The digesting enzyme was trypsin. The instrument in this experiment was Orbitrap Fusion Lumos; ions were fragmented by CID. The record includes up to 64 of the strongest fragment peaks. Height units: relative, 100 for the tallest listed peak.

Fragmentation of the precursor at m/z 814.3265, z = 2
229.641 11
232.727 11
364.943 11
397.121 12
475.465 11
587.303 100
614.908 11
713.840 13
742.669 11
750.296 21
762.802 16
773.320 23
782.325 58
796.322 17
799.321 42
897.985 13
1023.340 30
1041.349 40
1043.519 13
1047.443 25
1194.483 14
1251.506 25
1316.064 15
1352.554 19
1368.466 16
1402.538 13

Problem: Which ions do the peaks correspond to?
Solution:
587.303: y5
750.296: y13 2+
782.325: prec-CH4SO 2+
1023.340: b10-H2O
1041.349: b10
1047.443: y9
1194.483: y10
1251.506: y11
1352.554: y12
1368.466: b13

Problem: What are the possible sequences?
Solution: AGM[Oxidation]TGM[Oxidation]DDTEPDDIK, probability 0.99

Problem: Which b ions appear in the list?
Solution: b10 and b13.

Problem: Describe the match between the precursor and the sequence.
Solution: The mass error is -0.3 ppm, as the calculated m/z is 814.3267.

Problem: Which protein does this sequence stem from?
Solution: Uncharacterized protein (NVIE_027300, A0A060HVE3, Nitrososphaera viennensis), residues 49 to 63.